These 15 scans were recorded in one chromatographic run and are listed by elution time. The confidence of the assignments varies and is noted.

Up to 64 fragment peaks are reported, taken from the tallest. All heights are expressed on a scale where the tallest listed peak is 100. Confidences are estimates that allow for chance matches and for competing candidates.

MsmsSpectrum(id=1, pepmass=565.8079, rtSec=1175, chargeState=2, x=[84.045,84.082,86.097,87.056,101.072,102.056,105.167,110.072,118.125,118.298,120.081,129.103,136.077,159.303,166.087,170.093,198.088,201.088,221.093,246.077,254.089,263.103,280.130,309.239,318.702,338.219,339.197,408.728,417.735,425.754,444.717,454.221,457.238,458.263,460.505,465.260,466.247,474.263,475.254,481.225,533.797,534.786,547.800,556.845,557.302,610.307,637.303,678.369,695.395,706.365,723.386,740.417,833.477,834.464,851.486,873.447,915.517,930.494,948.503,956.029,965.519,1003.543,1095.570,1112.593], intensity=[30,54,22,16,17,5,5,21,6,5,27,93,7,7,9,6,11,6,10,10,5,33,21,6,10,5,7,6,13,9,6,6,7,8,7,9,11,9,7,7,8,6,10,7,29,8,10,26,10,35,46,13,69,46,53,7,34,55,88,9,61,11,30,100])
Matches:
* QSHRTLKNF (strong, 95%)
Calculated monoisotopic mass: 1129.5992 Da
Cleavages seen: 5 of 8
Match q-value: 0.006
Identified fragments: 84.045 Q-NH3 immonium, 84.082 K-NH3 immonium, 86.097 L/I immonium, 87.056 N immonium, 101.072 a1, 110.072 H immonium, 120.081 F immonium, 166.087 y1, 198.088 b2-H2O, 263.103 y2-NH3, 280.130 y2, 417.735 b7-NH3²⁺, 458.263 y7²⁺, 474.263 b8-H2O²⁺, 610.307 b5, 695.395 a6, 706.365 b6-NH3, 723.386 b6, 833.477 b7-H2O, 834.464 b7-NH3, 851.486 b7, 915.517 y7, 948.503 b8-NH3

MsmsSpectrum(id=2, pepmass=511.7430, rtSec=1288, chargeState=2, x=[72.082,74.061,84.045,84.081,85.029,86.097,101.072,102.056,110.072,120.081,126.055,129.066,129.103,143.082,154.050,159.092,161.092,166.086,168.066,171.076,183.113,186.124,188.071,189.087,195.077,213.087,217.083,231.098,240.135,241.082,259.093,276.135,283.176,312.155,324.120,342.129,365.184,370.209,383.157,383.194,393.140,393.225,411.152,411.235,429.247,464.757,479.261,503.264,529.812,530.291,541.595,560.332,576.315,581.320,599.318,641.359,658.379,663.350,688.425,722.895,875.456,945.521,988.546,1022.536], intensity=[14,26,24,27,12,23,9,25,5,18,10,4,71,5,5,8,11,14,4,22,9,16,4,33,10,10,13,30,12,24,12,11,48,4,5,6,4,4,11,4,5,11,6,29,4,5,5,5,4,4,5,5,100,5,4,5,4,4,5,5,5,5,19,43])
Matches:
* EETSPGKQF (strong, 95%)
Calculated monoisotopic mass: 1021.4716 Da
Cleavages seen: 5 of 8
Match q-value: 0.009
Identified fragments: 74.061 T immonium, 84.045 E-H2O immonium, 84.081 K-NH3 immonium, 101.072 Q immonium, 102.056 a1, 120.081 F immonium, 166.086 y1, 231.098 a2, 240.135 y4²⁺, 241.082 b2-H2O, 259.093 b2, 276.135 y2-H2O, 283.176 internal-PGK, 342.129 b3-H2O, 370.209 internal-SPGK, 411.235 internal-PGKQ, 479.261 y4, 576.315 y5, 663.350 y6

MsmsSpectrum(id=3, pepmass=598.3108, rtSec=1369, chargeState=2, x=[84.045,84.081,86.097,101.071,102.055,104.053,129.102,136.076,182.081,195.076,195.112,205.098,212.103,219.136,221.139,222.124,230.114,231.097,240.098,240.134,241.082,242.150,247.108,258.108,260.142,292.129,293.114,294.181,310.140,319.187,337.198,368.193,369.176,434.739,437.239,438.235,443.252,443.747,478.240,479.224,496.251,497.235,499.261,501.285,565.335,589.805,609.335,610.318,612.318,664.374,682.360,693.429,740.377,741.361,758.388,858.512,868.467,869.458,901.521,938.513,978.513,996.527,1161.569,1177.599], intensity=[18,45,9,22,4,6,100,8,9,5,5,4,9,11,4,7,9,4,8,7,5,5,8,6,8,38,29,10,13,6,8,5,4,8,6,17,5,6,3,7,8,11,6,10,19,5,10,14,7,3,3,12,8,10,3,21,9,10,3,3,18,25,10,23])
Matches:
* QEKQLMKQY (very strong, 99%)
Calculated monoisotopic mass: 1194.6067 Da
Cleavages seen: 5 of 8
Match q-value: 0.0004
Identified fragments: 84.045 E-H2O immonium, 84.081 K-NH3 immonium, 86.097 L/I immonium, 101.071 a1, 102.055 E immonium, 104.053 M immonium, 136.076 Y immonium, 182.081 y1, 230.114 a2, 240.098 b2-H2O, 241.082 b2-NH3, 258.108 b2, 292.129 y2-H2O, 293.114 y2-NH3, 310.140 y2, 368.193 b3-H2O, 369.176 b3-NH3, 434.739 b7-H2O²⁺, 438.235 y3, 443.747 b7²⁺, 496.251 b4-H2O, 497.235 b4-NH3, 499.261 b8-NH3²⁺, 501.285 internal-KQLM, 609.335 b5-H2O, 610.318 b5-NH3, 682.360 y5, 740.377 b6-H2O, 741.361 b6-NH3, 758.388 b6, 868.467 b7-H2O, 869.458 b7-NH3, 938.513 y7, 996.527 b8-H2O

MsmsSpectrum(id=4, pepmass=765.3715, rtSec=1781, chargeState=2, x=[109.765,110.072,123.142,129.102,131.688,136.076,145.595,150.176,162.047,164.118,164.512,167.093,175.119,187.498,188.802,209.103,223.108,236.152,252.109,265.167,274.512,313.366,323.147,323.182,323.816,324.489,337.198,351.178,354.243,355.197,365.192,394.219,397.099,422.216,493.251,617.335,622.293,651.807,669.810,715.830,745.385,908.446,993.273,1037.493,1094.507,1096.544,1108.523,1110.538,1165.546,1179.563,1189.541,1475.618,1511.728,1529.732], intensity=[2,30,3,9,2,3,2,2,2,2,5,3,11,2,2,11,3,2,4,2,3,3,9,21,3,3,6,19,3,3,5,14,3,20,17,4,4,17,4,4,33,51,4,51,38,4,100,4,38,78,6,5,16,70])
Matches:
* VGGHAAEYGAEALER (strong, 95%)
Calculated monoisotopic mass: 1528.7270 Da
Cleavages seen: 7 of 14
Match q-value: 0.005
Identified fragments: 110.072 H immonium, 129.102 a2, 136.076 Y immonium, 175.119 y1, 209.103 internal-HA, 252.109 internal-GGH, 323.147 internal-GGHA, 323.182 a4, 351.178 b4, 394.219 a5, 422.216 b5, 493.251 b6, 622.293 b7, 715.830 y14²⁺, 745.385 y7, 908.446 y8, 1037.493 y9, 1108.523 y10, 1179.563 y11, 1529.732 precursor

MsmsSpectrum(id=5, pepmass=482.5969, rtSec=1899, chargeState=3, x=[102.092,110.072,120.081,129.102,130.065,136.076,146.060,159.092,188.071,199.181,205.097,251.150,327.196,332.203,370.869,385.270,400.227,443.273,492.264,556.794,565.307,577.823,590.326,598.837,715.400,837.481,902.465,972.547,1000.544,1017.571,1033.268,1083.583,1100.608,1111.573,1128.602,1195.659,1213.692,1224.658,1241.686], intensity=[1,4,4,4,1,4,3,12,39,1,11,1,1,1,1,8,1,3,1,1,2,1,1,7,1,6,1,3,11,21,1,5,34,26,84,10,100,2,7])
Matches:
* RASKTHRYQIW (very strong, 98%)
Calculated monoisotopic mass: 1444.7688 Da
Cleavages seen: 6 of 10
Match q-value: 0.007
Identified fragments: 110.072 H immonium, 136.076 Y immonium, 159.092 W immonium, 205.097 y1, 443.273 b4, 492.264 b8-NH3²⁺, 837.481 b7, 902.465 y6, 972.547 a8, 1000.544 b8, 1100.608 a9, 1111.573 b9-NH3, 1128.602 b9, 1213.692 a10, 1224.658 b10-NH3, 1241.686 b10

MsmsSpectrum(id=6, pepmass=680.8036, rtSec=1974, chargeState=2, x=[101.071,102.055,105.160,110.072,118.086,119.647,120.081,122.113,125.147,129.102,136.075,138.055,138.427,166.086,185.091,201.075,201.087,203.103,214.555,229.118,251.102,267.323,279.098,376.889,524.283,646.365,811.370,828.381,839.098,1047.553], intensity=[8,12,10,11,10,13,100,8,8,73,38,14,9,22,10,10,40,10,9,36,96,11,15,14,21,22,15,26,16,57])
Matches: no reliable match

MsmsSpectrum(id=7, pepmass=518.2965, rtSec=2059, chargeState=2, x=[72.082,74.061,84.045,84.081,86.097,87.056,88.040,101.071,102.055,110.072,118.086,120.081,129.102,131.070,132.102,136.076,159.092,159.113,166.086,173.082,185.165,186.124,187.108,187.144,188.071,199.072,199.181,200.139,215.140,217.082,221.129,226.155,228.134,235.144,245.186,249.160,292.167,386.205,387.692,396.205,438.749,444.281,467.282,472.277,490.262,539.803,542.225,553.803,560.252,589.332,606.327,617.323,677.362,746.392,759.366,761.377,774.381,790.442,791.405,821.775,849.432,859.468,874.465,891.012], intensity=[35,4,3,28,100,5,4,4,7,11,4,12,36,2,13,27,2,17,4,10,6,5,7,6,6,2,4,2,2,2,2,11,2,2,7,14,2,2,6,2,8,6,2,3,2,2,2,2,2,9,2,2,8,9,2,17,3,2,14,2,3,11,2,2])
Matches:
* KYKDAANLL (strong, 85%)
Calculated monoisotopic mass: 1034.5760 Da
Cleavages seen: 5 of 8
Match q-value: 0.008
Identified fragments: 84.081 K-NH3 immonium, 86.097 L/I immonium, 87.056 N immonium, 88.040 D immonium, 132.102 y1, 136.076 Y immonium, 245.186 y2, 292.167 b2, 386.205 internal-KDAA, 387.692 b7-NH3²⁺, 396.205 b7²⁺, 606.327 b5, 677.362 b6, 774.381 b7-NH3, 791.405 b7

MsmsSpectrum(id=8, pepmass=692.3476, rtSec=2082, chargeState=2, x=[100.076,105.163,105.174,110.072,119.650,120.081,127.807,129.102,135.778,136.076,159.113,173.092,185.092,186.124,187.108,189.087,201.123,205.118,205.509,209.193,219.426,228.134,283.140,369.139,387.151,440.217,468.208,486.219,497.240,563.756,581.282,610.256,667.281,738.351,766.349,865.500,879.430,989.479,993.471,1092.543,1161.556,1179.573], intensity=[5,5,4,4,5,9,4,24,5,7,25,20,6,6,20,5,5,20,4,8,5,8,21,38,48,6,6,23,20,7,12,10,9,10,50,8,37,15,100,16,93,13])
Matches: unknown

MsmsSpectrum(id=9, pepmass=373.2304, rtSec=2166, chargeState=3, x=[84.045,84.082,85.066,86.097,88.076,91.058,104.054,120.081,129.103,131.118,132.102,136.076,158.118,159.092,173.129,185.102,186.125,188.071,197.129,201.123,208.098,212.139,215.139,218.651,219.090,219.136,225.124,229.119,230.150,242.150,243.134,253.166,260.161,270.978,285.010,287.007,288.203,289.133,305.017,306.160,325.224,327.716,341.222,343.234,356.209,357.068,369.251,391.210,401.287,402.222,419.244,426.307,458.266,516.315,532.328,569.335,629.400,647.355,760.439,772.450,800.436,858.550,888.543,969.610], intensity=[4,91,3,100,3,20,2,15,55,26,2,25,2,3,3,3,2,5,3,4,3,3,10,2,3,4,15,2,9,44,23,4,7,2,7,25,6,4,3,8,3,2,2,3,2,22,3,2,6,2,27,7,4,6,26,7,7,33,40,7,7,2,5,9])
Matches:
* KTKIDIIRM (very strong, 98%)
Calculated monoisotopic mass: 1116.6689 Da
Cleavages seen: 6 of 8
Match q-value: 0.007
Identified fragments: 84.082 K-NH3 immonium, 86.097 L/I immonium, 104.054 M immonium, 212.139 b2-H2O, 230.150 b2, 289.133 y2-NH3, 306.160 y2, 325.224 internal-TKI-H2O, 341.222 b3-NH3, 343.234 internal-TKI, 419.244 y3, 532.328 y4, 569.335 b5-NH3, 647.355 y5, 760.439 y6

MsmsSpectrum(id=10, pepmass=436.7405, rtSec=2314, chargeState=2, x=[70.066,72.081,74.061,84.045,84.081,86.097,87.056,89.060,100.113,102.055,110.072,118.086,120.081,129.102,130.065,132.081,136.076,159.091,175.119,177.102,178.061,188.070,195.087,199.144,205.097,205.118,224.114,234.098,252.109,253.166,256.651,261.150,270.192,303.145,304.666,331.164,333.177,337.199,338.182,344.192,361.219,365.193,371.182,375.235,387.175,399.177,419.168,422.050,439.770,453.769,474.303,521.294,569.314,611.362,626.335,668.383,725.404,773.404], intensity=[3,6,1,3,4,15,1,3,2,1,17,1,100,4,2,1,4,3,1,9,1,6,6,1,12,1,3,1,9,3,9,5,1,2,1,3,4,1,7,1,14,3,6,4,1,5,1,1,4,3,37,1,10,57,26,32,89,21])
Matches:
* FGGHIRSV (very strong, 98%)
Calculated monoisotopic mass: 871.4664 Da
Cleavages seen: 7 of 7
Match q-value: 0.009
Identified fragments: 72.081 V immonium, 86.097 L/I immonium, 110.072 H immonium, 118.086 y1, 120.081 F immonium, 177.102 a2, 195.087 internal-GH, 205.097 b2, 205.118 y2, 252.109 internal-GGH, 270.192 internal-IR, 344.192 y3-NH3, 361.219 y3, 365.193 internal-GGHI, 371.182 a4, 399.177 b4, 474.303 y4, 611.362 y5, 668.383 y6, 725.404 y7

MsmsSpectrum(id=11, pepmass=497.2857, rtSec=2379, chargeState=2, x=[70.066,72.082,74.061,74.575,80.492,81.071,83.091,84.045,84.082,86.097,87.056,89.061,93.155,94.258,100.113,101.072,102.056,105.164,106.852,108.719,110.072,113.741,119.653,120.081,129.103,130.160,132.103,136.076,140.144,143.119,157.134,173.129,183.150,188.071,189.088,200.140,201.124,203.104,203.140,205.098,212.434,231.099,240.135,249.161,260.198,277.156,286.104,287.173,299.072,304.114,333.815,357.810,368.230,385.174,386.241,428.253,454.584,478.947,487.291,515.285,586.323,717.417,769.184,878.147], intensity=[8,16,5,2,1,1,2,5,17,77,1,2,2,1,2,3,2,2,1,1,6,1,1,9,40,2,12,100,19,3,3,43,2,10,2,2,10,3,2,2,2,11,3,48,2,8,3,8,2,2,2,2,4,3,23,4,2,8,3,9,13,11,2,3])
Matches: unidentified

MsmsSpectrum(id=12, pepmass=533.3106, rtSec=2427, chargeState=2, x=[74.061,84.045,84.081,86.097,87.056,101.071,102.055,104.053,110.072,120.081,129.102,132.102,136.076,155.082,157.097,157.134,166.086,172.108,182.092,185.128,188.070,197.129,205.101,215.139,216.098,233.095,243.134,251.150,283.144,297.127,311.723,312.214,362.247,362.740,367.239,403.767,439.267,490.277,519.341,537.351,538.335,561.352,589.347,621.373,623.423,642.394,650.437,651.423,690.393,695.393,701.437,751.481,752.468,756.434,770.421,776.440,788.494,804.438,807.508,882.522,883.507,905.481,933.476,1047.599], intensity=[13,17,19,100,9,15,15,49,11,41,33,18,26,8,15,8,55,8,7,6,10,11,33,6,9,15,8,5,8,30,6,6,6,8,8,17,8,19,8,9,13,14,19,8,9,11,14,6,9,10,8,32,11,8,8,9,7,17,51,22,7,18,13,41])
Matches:
* QAKKVITMF (strong, 90%)
Calculated monoisotopic mass: 1064.6052 Da
Cleavages seen: 2 of 8
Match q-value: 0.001
Identified fragments: 74.061 T immonium, 84.045 Q-NH3 immonium, 84.081 K-NH3 immonium, 86.097 L/I immonium, 101.071 a1, 104.053 M immonium, 120.081 F immonium, 166.086 y1, 172.108 a2, 182.092 b2-H2O, 297.127 y2, 439.267 b4-NH3, 537.351 b5-H2O, 538.335 b5-NH3, 650.437 b6-H2O, 651.423 b6-NH3, 751.481 b7-H2O, 752.468 b7-NH3, 882.522 b8-H2O, 883.507 b8-NH3
Likely also present: RYGLVTNEI, 2+, precursor 532.79. Ions: 132.102 y1, 490.277 b4, 589.347 b5, 690.393 b6, 804.438 b7, 933.476 b8

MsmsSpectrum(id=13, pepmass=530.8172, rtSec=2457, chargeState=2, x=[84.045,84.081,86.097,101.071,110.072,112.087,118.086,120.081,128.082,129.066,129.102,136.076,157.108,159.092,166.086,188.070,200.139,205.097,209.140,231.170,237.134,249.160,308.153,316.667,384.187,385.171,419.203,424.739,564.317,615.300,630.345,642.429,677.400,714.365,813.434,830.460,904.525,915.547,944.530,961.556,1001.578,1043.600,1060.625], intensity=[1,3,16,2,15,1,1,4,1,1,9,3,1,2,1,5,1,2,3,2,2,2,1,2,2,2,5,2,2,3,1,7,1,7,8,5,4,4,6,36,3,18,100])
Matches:
* RFDGRVVLV (strong, 90%)
Calculated monoisotopic mass: 1059.6189 Da
Cleavages seen: 5 of 8
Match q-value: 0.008
Identified fragments: 86.097 L/I immonium, 112.087 R-NH3 immonium, 118.086 y1, 120.081 F immonium, 231.170 y2, 308.153 b5-NH3²⁺, 316.667 b5²⁺, 419.203 b3, 615.300 b5-NH3, 642.429 y6, 714.365 b6-NH3, 813.434 b7-NH3, 830.460 b7, 904.525 y8, 1060.625 precursor

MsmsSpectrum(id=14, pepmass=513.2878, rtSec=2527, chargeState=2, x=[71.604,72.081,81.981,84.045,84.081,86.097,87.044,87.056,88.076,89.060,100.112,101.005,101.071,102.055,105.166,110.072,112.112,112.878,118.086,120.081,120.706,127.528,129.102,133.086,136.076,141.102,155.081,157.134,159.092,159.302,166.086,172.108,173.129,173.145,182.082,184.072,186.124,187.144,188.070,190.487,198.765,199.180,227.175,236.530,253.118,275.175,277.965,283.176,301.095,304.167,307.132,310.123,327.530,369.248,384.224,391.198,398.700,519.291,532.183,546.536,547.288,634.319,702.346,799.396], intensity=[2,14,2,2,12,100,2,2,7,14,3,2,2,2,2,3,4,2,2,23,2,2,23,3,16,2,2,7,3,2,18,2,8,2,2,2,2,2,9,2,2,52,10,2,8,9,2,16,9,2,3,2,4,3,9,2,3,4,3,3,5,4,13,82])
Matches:
* LLPGKTYSF (weak, 40%)
Identified fragments: 84.081 K-NH3 immonium, 86.097 L/I immonium, 120.081 F immonium, 136.076 Y immonium, 155.081 internal-PG, 166.086 y1, 186.124 internal-GK, 199.180 a2, 227.175 b2, 253.118 y2, 283.176 internal-PGK, 384.224 internal-PGKT, 391.198 y7-H2O²⁺, 547.288 internal-PGKTY, 634.319 internal-PGKTYS, 702.346 y6, 799.396 y7

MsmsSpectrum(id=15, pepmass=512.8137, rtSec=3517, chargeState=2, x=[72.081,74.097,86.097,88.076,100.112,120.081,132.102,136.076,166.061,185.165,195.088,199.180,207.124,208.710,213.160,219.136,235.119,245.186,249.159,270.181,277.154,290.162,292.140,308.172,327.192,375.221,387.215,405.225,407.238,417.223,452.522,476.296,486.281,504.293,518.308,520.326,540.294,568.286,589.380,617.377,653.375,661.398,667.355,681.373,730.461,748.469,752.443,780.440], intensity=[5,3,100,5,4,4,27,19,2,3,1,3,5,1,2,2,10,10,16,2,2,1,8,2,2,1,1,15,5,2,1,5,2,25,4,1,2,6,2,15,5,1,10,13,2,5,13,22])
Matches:
* IYPHGLVLL (moderate, 75%)
* RTFYLVLL (very weak, 5%)
Another sequence also explains some of the peaks.
Identified fragments (top candidate): 72.081 V immonium, 86.097 L/I immonium, 132.102 y1, 136.076 Y immonium, 185.165 internal-LV-CO, 195.088 internal-HG, 207.124 internal-PH-CO, 213.160 internal-LV, 235.119 internal-PH, 245.186 y2, 249.159 a2, 270.181 internal-GLV, 277.154 b2, 292.140 internal-PHG, 308.172 internal-HGL, 405.225 internal-PHGL, 407.238 internal-HGLV, 504.293 internal-PHGLV, 540.294 a5, 568.286 b5, 617.377 internal-PHGLVL, 653.375 a6, 681.373 b6, 748.469 y7, 752.443 a7, 780.440 b7

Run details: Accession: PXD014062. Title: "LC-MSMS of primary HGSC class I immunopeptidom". Sample species: Homo sapiens. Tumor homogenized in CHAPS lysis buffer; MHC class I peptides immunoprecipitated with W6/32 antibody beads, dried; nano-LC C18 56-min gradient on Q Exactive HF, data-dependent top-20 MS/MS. Experimental condition: material: ovarian tumor tissue; clinical group: high-grade serous ovarian carcinoma; extract: MHC class I immunoprecipitated peptides (W6/32). No protease step here; the peptides were measured undigested. Instrument of acquisition: Q Exactive HF.